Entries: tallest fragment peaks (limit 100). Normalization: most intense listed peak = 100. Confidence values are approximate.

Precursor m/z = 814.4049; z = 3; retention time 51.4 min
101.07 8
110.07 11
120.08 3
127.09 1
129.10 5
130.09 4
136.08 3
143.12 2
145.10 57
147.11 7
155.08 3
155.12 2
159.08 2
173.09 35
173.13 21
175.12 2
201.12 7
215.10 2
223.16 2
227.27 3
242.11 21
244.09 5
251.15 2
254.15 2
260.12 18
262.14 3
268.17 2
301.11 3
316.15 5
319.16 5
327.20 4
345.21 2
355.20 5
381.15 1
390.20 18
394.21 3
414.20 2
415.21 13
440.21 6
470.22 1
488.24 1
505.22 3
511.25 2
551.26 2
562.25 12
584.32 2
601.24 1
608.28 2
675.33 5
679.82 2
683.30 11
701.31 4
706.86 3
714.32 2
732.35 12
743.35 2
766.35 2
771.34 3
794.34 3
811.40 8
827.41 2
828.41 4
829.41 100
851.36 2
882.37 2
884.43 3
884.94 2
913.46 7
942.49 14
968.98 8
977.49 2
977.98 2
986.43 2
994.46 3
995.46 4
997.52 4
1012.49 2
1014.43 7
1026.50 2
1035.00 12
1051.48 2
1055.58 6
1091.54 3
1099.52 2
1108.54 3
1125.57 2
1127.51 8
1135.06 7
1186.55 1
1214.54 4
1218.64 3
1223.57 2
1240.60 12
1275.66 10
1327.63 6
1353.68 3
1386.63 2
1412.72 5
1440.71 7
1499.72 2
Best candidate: TASIDQGLNEHGYIIPGLGDAGDK [very high, 99%]
Mods: none
Intensity explained: 76%
Measured neutral mass: 2440.193 Da
Cleavage: one end was not made by the enzyme
Interpreted peaks: 101.07 Imm-Q; 110.07 Imm-H; 129.10 y1-H2O+; 130.09 y1-NH3+; 136.08 Imm-Y; 145.10 a2+; 147.11 y1+; 155.08 b2-H2O+; 159.08 int(AS); 173.09 b2+; 173.13 int(SI-CO); 201.12 int(SI); 242.11 b3-H2O+; 244.09 int(DQ); 260.12 b3+; 262.14 y2+; 268.17 int(IPG); 301.11 int(DQG); 316.15 int(SID); 319.16 y3+; 355.20 b4-H2O+; 381.15 int(NEH); 390.20 y4+; 414.20 int(IDQG); 415.21 y9++; 440.21 int(PGLGD); 470.22 b5-H2O+; 488.24 b5+; 505.22 y5+; 511.25 int(PGLGDA); 562.25 y6+; 675.33 y7+; 706.86 y14++; 732.35 y8+; 811.40 y9-H2O+; 828.41 y16++; 829.41 y9+; 884.94 y17++; 913.46 y18++; 942.49 y10+; 977.49 y19++; 1035.00 y20++; 1055.58 y11+; 1091.54 y21++; 1135.06 y22++; 1218.64 y12+; 1223.57 b12+; 1275.66 y13+; 1386.63 b13+; 1412.72 y14+; 1499.72 b14+

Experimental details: The peptides result from digestion with trypsin. The peptide ions were fragmented by HCD.